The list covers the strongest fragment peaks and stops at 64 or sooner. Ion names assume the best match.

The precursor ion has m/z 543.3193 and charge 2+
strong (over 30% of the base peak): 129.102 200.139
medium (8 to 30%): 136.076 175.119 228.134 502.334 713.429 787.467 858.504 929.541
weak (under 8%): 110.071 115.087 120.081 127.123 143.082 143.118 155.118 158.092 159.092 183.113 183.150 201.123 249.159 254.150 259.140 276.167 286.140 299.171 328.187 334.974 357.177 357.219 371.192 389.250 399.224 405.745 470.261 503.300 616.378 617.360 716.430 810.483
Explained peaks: int AA-CO at 115.09; a1 at 129.10; int AA at 143.08; y1-NH3 at 158.09; y1 at 175.12; a2 at 200.14; b2 at 228.13; y2-NH3 at 259.14; y2 at 276.17; int AVD at 286.14; b3 at 299.17; int VDL at 328.19; int AAVD at 357.18; y3 at 389.25; int AVDL at 399.22; y4 at 502.33; y5 at 617.36; y6 at 716.43; y7 at 787.47; y8 at 858.50; y9 at 929.54
Rank 1: [Carbamidomethyl]-VAAAVDLITR (confidence 85%) or something unlisted (confidence 15%)
Mods: carbamidomethylation on the N-terminus
Share of listed intensity explained: 77%
Bonds covered: 9 of 9
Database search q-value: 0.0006
Organism: Rattus norvegicus
Order taken from the database: none

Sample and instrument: The specimen is from Rattus norvegicus. Sample details: method: nanoLC-MS/MS, data-dependent acquisition, label-free. Digestion of the proteins employed trypsin.